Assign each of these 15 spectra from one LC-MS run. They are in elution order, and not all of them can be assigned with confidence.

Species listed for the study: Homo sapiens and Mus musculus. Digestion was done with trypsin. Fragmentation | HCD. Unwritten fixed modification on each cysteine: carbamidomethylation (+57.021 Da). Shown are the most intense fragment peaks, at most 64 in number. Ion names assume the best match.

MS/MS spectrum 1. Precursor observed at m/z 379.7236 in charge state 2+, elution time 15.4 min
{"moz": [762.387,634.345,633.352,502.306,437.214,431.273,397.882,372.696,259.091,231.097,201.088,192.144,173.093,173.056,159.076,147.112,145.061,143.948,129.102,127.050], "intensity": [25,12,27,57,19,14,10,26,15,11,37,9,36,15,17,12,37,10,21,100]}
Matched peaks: -
Call: no confident match

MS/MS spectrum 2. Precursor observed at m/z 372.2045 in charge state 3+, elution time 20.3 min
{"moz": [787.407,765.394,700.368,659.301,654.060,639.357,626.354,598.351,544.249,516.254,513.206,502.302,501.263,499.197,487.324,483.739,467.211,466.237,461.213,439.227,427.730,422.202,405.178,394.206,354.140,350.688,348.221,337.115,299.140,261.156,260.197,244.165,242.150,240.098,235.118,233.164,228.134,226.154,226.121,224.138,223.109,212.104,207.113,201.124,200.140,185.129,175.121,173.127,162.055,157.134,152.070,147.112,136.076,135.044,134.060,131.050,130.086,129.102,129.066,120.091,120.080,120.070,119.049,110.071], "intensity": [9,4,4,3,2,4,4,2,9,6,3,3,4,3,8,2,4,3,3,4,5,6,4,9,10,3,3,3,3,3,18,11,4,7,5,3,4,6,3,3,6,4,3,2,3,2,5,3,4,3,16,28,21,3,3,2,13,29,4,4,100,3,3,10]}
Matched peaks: y1 147.11 | y4 502.30 | y5 639.36 | y8²⁺ 501.26 | b2 261.16 | b7²⁺ 427.73 | y1-H2O 129.10 | y1-NH3 130.09 | a2 233.16 | imm. H 110.07 | imm. F 120.08
Call: IFSQHLQNK
How sure: 0.80
Not ruled out: something else (0.20)

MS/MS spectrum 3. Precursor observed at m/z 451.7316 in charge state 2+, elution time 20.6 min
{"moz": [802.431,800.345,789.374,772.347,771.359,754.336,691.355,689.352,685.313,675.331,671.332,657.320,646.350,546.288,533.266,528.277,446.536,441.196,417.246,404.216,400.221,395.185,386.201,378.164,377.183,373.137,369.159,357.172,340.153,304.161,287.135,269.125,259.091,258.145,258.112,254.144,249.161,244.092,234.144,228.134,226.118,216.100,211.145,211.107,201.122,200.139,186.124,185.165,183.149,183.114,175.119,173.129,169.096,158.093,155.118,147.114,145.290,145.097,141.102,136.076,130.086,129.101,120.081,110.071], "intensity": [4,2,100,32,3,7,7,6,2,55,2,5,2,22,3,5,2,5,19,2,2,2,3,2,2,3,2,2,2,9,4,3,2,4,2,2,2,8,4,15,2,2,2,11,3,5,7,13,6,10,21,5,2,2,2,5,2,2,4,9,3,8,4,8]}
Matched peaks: y1 175.12 | y2 304.16 | y3 417.25 | y4 546.29 | y5 675.33 | y6 789.37 | b2 228.13 | y1-NH3 158.09 | y2-NH3 287.14 | y3-NH3 400.22 | y4-H2O 528.28 | y5-H2O 657.32 | y6-H2O 771.36 | y6-NH3 772.35 | b2-NH3 211.11 | b3-NH3 340.15 | a2 200.14 | internal NE 244.09 | internal EE 259.09 | internal NEE 373.14
Call: INEEIER
How sure: 0.30
Not ruled out: LNEEIER (0.30); LNEELER (0.30)

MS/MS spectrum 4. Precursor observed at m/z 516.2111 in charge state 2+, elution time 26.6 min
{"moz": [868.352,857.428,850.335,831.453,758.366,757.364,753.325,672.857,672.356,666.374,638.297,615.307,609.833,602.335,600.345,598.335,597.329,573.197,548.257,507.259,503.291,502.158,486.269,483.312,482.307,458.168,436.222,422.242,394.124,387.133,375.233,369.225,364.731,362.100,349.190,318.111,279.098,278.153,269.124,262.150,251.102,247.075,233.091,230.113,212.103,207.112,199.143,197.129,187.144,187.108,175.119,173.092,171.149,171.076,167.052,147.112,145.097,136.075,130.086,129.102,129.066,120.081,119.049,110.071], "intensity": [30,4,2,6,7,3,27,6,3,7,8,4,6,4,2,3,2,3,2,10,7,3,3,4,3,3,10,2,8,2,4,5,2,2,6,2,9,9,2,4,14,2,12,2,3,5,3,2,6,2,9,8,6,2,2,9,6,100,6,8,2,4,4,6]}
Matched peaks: y1 147.11 | y2 278.15 | y3 349.19 | y4 436.22 | y5 507.26 | y6 638.30 | y7 753.33 | y8 868.35 | b2 279.10 | b3 394.12 | y1-H2O 129.10 | y1-NH3 130.09 | y8-H2O 850.34 | a2 251.10 | internal ASA-H2O 212.10 | internal ASA 230.11 | internal DM 247.08 | internal DMA 318.11 | internal DDM 362.10 | imm. Y 136.08
Call: YDDMASAMK
How sure: 0.99

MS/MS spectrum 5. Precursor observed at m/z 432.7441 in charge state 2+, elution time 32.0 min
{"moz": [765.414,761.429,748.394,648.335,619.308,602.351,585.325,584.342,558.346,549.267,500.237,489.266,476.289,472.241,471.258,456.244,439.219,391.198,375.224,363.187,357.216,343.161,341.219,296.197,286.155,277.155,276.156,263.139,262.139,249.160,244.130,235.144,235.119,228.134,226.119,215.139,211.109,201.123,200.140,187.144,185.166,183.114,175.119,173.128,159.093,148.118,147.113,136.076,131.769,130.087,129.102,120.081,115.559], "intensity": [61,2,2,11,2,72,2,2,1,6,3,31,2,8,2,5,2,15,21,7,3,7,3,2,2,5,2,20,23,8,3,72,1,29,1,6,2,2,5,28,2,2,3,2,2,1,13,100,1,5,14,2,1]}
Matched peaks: y1 147.11 | y2 262.14 | y3 375.22 | y4 489.27 | y5 602.35 | y6 765.41 | b2 263.14 | y1-H2O 129.10 | y1-NH3 130.09 | y2-H2O 244.13 | y3-H2O 357.22 | y4-H2O 471.26 | y4-NH3 472.24 | y5-H2O 584.34 | y5-NH3 585.33 | y6-NH3 748.39 | a2 235.14 | internal IN-CO 200.14 | internal IN 228.13 | internal YI-CO 249.16 | internal YI 277.16 | internal INL 341.22 | internal NLD 343.16 | internal YIN 391.20 | internal INLD 456.24 | imm. Y 136.08 | y1 M+1 148.12
Call: VYINLDK
How sure: 0.98

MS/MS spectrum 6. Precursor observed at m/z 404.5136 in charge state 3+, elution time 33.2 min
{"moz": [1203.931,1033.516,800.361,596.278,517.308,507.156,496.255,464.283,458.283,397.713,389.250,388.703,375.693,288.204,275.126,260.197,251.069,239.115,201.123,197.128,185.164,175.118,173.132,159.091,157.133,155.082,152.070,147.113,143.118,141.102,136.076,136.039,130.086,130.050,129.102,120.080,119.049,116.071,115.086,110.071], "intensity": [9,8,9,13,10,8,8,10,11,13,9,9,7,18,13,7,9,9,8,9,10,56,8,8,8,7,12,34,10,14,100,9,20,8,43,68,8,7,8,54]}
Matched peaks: -
Call: unassigned

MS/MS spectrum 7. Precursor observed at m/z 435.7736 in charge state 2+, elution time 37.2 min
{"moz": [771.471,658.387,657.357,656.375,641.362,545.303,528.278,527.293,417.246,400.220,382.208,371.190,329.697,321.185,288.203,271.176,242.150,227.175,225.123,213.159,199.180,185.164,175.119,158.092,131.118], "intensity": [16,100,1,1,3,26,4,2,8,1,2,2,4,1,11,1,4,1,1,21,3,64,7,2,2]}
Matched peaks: y1 175.12 | y2 288.20 | y3 417.25 | y4 545.30 | y5 658.39 | y5²⁺ 329.70 | y6 771.47 | b2 213.16 | y1-NH3 158.09 | y2-NH3 271.18 | y3-NH3 400.22 | y4-H2O 527.29 | y4-NH3 528.28 | y5-NH3 641.36 | y5-NH3²⁺ 321.19 | a2 185.16 | internal IL-CO 199.18 | internal IL 227.18 | internal LQ 242.15 | internal LQE 371.19
Call: VILQELR
How sure: 0.95

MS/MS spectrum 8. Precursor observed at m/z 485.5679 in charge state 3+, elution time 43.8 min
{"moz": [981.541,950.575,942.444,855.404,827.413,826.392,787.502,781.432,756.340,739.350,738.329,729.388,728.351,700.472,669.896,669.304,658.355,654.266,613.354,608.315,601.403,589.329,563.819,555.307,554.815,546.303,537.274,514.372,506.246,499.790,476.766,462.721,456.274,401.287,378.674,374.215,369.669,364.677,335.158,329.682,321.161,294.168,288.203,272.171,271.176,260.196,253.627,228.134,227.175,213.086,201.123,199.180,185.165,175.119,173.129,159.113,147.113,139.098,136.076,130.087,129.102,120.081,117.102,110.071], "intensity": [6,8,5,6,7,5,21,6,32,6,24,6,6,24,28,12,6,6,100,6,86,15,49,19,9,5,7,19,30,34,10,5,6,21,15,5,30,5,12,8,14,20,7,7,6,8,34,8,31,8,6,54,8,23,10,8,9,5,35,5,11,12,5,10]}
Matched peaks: -
Call: none found
Seems to contain ions of: RHPDYSVSLLLR, charge 3, m/z 485.94; its peaks: y1 175.12 | y2 288.20 | b2 294.17 | y3 401.29 | b4 506.25 | y4 514.37 | y5 601.40 | y6 700.47 | b6 756.34 | y7 787.50 | b8 942.44

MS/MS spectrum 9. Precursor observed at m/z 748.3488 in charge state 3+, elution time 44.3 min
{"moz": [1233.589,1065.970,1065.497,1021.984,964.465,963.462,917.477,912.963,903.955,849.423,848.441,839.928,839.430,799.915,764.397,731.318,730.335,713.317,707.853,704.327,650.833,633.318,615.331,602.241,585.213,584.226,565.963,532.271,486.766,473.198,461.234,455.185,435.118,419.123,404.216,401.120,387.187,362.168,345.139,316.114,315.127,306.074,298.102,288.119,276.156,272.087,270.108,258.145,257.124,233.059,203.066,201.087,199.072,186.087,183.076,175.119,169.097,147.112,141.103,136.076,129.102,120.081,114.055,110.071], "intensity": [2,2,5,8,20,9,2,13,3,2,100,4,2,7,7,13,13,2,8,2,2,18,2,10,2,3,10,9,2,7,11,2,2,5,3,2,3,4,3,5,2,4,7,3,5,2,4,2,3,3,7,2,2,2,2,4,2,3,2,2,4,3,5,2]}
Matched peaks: -
Call: none found

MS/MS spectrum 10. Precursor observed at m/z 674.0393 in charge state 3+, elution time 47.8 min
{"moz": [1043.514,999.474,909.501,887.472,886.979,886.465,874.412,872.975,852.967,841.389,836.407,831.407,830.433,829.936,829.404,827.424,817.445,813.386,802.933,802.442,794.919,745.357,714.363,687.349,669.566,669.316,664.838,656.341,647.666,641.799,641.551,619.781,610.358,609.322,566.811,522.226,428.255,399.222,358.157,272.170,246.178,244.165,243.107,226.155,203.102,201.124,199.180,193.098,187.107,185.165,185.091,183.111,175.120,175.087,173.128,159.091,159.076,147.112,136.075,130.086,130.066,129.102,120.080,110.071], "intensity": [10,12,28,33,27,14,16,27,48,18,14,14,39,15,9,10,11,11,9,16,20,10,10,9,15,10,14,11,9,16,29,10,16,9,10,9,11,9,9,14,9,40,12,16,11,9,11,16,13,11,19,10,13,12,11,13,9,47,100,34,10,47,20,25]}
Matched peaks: -
Call: no reliable match

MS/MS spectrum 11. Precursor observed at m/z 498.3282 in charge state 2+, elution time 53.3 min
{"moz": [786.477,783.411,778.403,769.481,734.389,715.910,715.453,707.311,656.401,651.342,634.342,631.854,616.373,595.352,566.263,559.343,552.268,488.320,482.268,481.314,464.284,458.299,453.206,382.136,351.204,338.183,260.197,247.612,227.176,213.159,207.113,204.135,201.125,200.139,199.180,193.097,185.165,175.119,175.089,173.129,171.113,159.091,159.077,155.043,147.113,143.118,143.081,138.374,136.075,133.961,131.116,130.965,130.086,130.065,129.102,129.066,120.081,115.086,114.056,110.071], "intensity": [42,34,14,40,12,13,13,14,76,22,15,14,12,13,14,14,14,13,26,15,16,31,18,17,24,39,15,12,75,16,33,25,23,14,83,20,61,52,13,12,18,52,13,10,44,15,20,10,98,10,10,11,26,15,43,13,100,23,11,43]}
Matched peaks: y1 147.11 | y2 260.20 | y4 458.30 | y5 559.34 | y6 656.40 | y7 769.48 | b2 227.18 | y1-H2O 129.10 | y1-NH3 130.09 | a2 199.18
Call: LLLPTPTIK
How sure: 0.95

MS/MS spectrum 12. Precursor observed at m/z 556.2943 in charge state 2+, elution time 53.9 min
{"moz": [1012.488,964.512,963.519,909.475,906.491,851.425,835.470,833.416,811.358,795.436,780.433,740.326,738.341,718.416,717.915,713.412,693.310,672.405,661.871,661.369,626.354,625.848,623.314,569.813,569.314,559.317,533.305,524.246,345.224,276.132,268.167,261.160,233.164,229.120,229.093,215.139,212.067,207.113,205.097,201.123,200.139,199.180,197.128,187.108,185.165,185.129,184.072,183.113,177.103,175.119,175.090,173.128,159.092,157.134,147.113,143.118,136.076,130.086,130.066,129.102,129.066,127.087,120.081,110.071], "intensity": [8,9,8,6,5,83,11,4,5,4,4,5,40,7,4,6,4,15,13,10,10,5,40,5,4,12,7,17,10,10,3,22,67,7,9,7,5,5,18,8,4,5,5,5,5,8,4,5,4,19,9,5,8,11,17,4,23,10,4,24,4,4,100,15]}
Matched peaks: y1 175.12 | y4 524.25 | y5 623.31 | y6 738.34 | y7 851.43 | y8 964.51 | b2 261.16 | y7-H2O 833.42 | a2 233.16 | internal ID-CO 201.12 | internal ID 229.12 | imm. F 120.08 | imm. Y 136.08
Call: FIIDVGYER
How sure: 0.90

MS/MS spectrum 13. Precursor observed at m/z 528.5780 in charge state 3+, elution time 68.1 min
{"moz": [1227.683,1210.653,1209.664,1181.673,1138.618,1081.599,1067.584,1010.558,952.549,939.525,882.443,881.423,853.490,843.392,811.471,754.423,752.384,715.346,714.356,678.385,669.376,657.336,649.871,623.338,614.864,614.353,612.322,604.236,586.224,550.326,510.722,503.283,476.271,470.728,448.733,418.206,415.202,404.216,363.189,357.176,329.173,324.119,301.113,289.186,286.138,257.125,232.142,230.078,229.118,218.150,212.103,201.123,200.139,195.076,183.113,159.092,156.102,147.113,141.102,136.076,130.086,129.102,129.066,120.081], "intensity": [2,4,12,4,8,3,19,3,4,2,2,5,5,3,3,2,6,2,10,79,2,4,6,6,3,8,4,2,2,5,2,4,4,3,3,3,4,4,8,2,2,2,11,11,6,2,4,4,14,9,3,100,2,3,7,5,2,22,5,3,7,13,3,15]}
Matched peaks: y1 147.11 | y3 363.19 | y4 476.27 | y5 623.34 | y6 752.38 | y7 881.42 | b5 604.24 | y1-H2O 129.10 | y1-NH3 130.09 | b5-H2O 586.22 | imm. F 120.08 | imm. W 159.09
Call: WNTDSVEEFLSEK
How sure: 0.99
Likely co-fragmented peptide: DLGAQLDRLVVDAAK, charge 3, m/z 528.63; its peaks: y2 218.15 | b2 229.12 | b3 286.14 | y3 289.19 | b4 357.18 | y4 404.22 | y5 503.28 | b10 1081.60

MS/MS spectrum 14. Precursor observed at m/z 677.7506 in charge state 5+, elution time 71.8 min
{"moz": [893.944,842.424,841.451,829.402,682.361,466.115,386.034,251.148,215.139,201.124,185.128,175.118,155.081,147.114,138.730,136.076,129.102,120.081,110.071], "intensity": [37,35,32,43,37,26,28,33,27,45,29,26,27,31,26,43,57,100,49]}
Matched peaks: -
Call: no reliable match

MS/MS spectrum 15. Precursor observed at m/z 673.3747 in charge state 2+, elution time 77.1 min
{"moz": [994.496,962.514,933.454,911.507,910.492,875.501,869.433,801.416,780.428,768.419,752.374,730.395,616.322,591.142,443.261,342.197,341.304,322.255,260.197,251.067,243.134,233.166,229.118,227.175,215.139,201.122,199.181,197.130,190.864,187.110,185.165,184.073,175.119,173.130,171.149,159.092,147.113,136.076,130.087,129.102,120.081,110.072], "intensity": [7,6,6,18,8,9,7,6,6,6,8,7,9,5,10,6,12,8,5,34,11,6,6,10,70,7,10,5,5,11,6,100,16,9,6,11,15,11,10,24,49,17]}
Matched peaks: -
Call: no confident match